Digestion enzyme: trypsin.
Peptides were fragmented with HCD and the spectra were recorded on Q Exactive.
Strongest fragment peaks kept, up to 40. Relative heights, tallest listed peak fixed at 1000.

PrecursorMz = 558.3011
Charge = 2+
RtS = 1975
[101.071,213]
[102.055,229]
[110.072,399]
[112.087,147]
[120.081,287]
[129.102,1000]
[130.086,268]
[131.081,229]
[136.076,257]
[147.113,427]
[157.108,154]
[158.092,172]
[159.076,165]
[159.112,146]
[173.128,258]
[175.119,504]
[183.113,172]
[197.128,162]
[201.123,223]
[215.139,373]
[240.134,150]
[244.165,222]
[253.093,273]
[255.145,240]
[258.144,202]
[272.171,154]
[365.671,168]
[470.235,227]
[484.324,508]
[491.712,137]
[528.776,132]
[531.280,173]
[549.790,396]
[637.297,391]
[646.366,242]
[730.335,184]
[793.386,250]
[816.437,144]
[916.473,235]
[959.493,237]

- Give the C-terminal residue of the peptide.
  R, arginine.

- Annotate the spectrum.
    175.119 y1
  272.171 y2
  646.366 y5
  959.493 y8
  470.235 b4
  157.108 y1-H2O
  158.092 y1-NH3
  255.145 y2-NH3
  549.790 precursor-NH3++
  101.071 Imm-Q
  112.087 Imm-R-NH3
  120.081 Imm-F

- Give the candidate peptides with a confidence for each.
  RPTN[Deamidated]QFVPR (confidence 98%)

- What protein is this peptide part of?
  Casein kinase II subunit beta (CkIIbeta, P08182), residues 178 to 186 (shared; other genes: 1).

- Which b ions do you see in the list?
  b4.

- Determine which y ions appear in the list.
  y1, y2, y5 and y8.

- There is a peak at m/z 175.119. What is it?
  m/z 175.119 corresponds to y1, i.e. the last residue (R), charge 1+.